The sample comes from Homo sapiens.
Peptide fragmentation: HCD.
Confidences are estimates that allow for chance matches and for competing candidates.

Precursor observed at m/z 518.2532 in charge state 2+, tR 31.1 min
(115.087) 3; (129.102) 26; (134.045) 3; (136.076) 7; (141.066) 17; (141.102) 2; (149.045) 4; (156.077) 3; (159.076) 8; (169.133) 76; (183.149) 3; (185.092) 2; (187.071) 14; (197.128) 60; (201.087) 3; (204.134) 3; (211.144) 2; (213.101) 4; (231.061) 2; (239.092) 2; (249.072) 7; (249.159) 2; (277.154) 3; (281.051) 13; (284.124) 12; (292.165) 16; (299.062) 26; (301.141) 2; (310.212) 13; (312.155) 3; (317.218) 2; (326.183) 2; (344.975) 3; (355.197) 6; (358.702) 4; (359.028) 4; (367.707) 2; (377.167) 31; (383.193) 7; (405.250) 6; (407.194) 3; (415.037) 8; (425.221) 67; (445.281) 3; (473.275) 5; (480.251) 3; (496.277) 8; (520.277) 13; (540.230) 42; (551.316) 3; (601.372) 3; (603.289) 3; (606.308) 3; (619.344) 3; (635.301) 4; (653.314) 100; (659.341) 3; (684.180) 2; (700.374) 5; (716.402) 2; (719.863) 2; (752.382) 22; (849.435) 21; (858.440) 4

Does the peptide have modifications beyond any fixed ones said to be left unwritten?
No, nothing to report.

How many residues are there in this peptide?
9 residues long.

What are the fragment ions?
134.05 y1
249.07 y2
377.17 y3
540.23 y4
653.31 y5
752.38 y6
849.44 y7
425.22 y7²⁺
187.07 b2
284.12 b3
383.19 b4
496.28 b5
659.34 b6
231.06 y2-H2O
635.30 y5-H2O
159.08 a2
355.20 a4
169.13 PV-CO internal
197.13 PV internal
249.16 LY-CO internal
277.15 LY internal
292.17 YK internal
310.21 PVL internal
312.16 DPV internal
405.25 LYK internal
407.19 YKD internal
473.28 PVLY internal
520.28 LYKD internal
601.37 PVLYK internal
716.40 PVLYKD internal
136.08 immonium Y

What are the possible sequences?
- ADPVLYKDD	0.99